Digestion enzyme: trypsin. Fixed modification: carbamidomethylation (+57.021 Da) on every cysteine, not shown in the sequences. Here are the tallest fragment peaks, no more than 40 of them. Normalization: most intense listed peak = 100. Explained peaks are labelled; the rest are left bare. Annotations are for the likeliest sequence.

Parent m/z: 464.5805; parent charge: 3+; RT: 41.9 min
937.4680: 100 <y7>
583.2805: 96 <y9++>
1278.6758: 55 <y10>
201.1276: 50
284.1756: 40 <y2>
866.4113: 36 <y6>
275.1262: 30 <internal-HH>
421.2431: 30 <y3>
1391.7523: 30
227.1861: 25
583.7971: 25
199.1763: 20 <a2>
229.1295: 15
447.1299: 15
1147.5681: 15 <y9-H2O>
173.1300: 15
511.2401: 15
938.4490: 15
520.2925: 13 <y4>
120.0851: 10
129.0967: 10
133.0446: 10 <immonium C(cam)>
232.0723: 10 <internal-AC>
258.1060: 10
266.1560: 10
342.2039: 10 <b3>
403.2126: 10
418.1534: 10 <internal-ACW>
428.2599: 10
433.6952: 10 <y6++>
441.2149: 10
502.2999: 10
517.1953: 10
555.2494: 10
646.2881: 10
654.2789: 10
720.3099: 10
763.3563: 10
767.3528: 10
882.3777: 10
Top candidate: ILDIACWVHHK (confidence 99%)
PTMs: only the fixed ones | Molecular formula: C64H98N18O15S | Bonds covered: 8 of 10 | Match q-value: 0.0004 | Measured neutral mass: 1390.720 Da | Order not fixed by the main ion series: C6-W7, H10-K11